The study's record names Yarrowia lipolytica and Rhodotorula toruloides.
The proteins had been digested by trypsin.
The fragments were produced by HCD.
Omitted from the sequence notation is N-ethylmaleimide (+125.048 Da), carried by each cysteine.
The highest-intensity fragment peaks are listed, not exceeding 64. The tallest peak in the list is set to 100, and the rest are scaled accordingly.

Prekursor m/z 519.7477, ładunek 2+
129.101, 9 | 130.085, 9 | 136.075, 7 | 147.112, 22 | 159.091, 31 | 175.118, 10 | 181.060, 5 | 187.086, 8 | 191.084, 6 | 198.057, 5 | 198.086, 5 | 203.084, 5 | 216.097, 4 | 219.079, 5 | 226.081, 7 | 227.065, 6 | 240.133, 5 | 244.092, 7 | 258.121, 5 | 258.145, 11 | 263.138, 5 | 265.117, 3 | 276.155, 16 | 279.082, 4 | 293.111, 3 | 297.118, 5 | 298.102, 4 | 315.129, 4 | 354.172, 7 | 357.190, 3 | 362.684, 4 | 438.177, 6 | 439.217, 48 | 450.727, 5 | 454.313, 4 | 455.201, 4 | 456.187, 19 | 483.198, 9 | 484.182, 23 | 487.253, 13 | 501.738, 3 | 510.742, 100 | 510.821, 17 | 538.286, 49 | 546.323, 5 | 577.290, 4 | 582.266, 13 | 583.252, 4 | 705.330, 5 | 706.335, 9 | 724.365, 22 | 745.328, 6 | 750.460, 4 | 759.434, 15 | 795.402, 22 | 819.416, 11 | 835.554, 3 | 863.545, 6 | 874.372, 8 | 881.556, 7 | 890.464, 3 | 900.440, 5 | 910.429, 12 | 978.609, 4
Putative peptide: QDAWVYEK
P(correct): 0.99
Calculated mass: 1037.4818 Da
Error: -0.9 ppm
Explained intensity: 70%
Cleavages seen: 7 of 7
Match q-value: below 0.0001
Peptide ends: one end was not made by the enzyme
Stretches of unproven order: none
Peaks accounted for:
129.101	y(1)-H2O
130.085	y(1)-NH3
136.075	imm Y
147.112	y(1)
159.091	imm W
216.097	a(2)
226.081	b(2)-H2O
227.065	b(2)-NH3
244.092	b(2)
258.121	AW internal
258.145	y(2)-H2O
263.138	VY internal
265.117	YE-CO internal
276.155	y(2)
293.111	YE internal
297.118	b(3)-H2O
298.102	b(3)-NH3
315.129	b(3)
354.172	y(5)-NH3++
357.190	AWV internal
362.684	y(5)++
439.217	y(3)
483.198	b(4)-H2O
484.182	b(4)-NH3
510.742	precursor-H2O++
538.286	y(4)
582.266	b(5)-H2O
583.252	b(5)-NH3
724.365	y(5)
745.328	b(6)-H2O
795.402	y(6)
874.372	b(7)-H2O
910.429	y(7)